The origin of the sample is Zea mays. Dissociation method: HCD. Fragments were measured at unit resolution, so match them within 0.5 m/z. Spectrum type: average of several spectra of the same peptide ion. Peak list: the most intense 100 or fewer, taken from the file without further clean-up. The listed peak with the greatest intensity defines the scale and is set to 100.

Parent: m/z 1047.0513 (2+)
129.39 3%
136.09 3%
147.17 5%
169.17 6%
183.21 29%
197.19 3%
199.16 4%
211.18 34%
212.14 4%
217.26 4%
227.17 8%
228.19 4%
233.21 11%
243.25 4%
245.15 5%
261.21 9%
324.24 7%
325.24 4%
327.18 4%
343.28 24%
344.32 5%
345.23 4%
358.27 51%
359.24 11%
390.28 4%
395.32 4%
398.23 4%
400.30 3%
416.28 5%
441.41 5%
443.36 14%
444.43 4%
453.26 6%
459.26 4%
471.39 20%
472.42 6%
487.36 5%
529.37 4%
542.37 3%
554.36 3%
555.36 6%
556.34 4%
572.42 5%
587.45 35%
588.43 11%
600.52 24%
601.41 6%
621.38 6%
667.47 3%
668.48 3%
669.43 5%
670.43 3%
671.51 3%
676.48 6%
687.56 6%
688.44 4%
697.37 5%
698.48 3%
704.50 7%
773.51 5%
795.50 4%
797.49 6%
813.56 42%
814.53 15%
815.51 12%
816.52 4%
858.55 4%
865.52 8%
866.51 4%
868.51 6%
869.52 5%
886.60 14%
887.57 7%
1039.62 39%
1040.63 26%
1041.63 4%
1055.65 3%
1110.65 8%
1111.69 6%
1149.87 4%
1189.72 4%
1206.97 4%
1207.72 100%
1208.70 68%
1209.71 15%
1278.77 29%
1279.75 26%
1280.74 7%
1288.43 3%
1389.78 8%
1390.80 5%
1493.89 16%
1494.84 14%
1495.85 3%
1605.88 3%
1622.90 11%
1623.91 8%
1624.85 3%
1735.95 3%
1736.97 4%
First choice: PIFIESQAPAPEPEPFPVK
Probability correct: 0.99
Elemental formula: C100H149N21O28; Share of listed intensity explained: 74%; Bond coverage: 13 of 18
Explained peaks: {"147.17": "y1", "343.28": "y3", "587.45": "y5", "813.56": "y7", "1039.62": "y9", "1110.65": "y10", "1207.72": "y11", "1278.77": "y12", "1493.89": "y14", "1622.90": "y15", "1735.95": "y16", "211.18": "b2", "358.27": "b3", "471.39": "b4", "600.52": "b5", "687.56": "b6", "815.51": "b7", "886.60": "b8", "1280.74": "b12", "795.50": "y7-H2O", "1189.72": "y11-H2O", "1389.78": "y13-NH3", "1605.88": "y15-NH3", "669.43": "b6-H2O", "797.49": "b7-H2O", "183.21": "a2", "443.36": "a4", "572.42": "a5", "858.55": "a8", "359.24": "b3 isotope", "588.43": "y5 isotope", "601.41": "b5 isotope", "688.44": "b6 isotope", "814.53": "y7 isotope", "816.52": "b7 isotope", "887.57": "b8 isotope", "1040.63": "y9 isotope", "1111.69": "y10 isotope", "1208.70": "y11 isotope", "1279.75": "y12 isotope", "1390.80": "y13-NH3 isotope", "1494.84": "y14 isotope", "1623.91": "y15 isotope", "1736.97": "y16 isotope"}